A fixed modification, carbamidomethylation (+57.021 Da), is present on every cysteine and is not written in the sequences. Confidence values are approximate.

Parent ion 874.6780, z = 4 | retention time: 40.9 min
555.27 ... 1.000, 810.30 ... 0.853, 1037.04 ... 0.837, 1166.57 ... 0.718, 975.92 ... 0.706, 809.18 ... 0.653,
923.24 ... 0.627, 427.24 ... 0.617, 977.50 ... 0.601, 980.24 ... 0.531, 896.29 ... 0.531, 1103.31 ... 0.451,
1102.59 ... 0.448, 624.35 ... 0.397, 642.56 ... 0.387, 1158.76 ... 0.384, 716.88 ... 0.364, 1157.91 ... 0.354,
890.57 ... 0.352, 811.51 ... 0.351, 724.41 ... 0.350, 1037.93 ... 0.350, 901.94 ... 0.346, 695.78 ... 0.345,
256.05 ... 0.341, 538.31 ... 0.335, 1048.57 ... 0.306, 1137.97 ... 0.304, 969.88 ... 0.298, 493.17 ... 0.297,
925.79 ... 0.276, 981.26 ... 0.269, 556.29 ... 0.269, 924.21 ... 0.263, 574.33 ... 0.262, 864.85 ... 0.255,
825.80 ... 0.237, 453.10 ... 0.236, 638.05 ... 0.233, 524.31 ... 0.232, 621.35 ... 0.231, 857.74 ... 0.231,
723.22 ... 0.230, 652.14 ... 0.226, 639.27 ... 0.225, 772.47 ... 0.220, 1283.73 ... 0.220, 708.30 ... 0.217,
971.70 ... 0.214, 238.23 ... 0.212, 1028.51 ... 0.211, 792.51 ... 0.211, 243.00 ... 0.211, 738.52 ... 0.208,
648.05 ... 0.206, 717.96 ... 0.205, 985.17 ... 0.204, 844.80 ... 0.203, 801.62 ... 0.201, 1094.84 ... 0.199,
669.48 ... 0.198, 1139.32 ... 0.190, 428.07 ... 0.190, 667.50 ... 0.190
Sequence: LAGGQQPASPGTVGAMNNVGAGQGVGNKPGSDQTSSAK 99%
PTMs: none
Chemical formula: C142H235N47O54S
Monoisotopic mass: 3494.6808 Da
Precursor mass error: +0.6 ppm
From protein: Exopolysaccharide production protein YjbE (BK022_15175, A0A1S1P7Y3)
Protein positions: 56-93
Species: Methylorubrum extorquens
Observed mass: 3494.683 Da
Specificity: one end was not made by the enzyme
Annotation: {"555.27": "b6", "810.30": "b9", "1037.04": "y22^2", "1166.57": "y25^2", "923.24": "y20^2", "427.24": "b5", "977.50": "y10", "980.24": "y21^2", "896.29": "y29^3", "1102.59": "y23^2", "716.88": "y15^2", "1137.97": "y24^2", "493.17": "y5", "556.29": "b6 isotope", "621.35": "y6", "723.22": "b8", "652.14": "b7", "792.51": "b9-H2O", "844.80": "y27^3 or y18^2", "1139.32": "b26^2", "428.07": "b5 isotope"}

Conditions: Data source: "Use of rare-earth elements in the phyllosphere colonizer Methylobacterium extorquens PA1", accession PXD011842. The analysed material came from Methylorubrum extorquens PA1. Experimental condition: strain: PA1; material: bacterial cells; setting: in planta (Arabidopsis thaliana phyllosphere). Proteolytic enzyme: trypsin. How were the spectra acquired? On Orbitrap Fusion, using HCD. Fragment masses are of low resolution, good to about 0.5 m/z.